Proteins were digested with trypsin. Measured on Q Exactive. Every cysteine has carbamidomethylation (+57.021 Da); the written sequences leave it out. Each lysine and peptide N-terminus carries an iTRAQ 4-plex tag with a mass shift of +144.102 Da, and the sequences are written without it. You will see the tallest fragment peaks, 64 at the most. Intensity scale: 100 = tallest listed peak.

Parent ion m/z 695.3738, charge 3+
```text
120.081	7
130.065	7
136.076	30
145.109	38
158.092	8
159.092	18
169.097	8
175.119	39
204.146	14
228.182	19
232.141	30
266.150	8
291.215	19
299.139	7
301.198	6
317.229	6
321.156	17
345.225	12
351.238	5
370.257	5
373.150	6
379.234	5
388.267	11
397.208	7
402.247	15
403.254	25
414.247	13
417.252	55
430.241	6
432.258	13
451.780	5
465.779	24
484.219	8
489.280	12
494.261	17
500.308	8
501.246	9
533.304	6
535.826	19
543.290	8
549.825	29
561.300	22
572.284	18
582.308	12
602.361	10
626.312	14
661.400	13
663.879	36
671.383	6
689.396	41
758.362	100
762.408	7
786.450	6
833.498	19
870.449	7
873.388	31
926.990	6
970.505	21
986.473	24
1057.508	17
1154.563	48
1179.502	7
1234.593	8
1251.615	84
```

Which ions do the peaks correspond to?
ion	m/z
y1 +R	175.119
y3 +YY	501.246
y4 +A	572.284
y5 +W	758.362
y6 +D	873.388
y7 +I	986.473
y8 +A	1057.508
y9 +P	1154.563
y10 +P	1251.615
y10++	626.312
y11++ +K	762.408
y13++ +SE	870.449
y14++ +L	926.990
b1 +S	232.141
b2 +L	345.225
b3 +S	432.258
b4 +E	561.300
b5 +K	833.498
b5++	417.252
b6++ +P	465.779
b8++ +PA	549.825
b10++ +ID	663.879
y1-NH3	158.092
y2-NH3	321.156
y3-NH3	484.219
y10-NH3	1234.593
b3-H2O	414.247
b4-H2O	543.290
a1	204.146
a2	317.229
a4	533.304
internal-PA	169.097
internal-PPA	266.150
internal-KP	370.257
internal-DWA	373.150
internal-PPAI	379.234
internal-PAID	397.208
internal-EK	402.247
internal-SEK	489.280
internal-PPAID	494.261
internal-LSEK	602.361
Imm-Y	136.076
Imm-W	159.092
intact tag	145.109

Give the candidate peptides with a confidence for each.
SLSEKPPAIDWAYYR (confidence 0.99)

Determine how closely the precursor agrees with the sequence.
Theory gives m/z 695.3733; the error is then +0.7 ppm.